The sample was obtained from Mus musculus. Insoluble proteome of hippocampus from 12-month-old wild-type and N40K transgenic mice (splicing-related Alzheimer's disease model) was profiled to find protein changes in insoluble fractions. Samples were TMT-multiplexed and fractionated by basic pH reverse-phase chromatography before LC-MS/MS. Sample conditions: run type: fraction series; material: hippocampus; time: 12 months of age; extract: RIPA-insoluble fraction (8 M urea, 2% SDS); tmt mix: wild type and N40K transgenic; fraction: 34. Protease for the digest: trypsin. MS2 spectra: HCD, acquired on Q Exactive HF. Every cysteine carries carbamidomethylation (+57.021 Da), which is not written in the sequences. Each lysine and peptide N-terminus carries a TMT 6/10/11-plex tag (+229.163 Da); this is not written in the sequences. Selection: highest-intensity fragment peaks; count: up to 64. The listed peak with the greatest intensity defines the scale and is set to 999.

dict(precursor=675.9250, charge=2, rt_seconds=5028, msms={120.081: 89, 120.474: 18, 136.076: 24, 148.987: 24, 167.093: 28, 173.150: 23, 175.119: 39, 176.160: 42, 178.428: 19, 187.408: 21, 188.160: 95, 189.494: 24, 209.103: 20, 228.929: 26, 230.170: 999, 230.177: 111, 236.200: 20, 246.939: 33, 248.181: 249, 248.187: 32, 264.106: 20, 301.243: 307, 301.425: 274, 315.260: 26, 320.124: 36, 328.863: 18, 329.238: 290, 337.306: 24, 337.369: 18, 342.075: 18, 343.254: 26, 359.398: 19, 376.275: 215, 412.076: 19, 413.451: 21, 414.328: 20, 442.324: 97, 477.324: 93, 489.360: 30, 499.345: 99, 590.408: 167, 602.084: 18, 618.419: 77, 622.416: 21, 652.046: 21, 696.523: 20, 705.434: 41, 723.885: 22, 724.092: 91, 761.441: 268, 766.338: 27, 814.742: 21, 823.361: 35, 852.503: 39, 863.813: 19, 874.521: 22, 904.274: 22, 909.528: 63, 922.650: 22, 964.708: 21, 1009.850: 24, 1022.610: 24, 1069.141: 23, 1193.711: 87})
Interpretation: VLGFDLTK (99%)
Modifications: only the fixed ones | Chemical formula: C58[13C]8H109N11[15N]2O16 | Precursor mass error: +2.2 ppm | Matched intensity: 60% | Bonds covered: 7 of 7 | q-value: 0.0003 | Source protein: Bromodomain adjacent to zinc finger domain protein 2A (Baz2a, Q91YE5) | Protein positions: 858-865 | Neutral mass: 1349.835 Da
Labelled peaks: imm F = 120.081, whole tag = 230.170, a1 = 301.243, int(GFD) = 320.124, b1 = 329.238, y1 = 376.275, a2 = 414.328, b2 = 442.324, y2 = 477.324, b3 = 499.345, y3 = 590.408, y4 = 705.434, b5 = 761.441, y5 = 852.503, b6 = 874.521, y6 = 909.528, y7 = 1022.610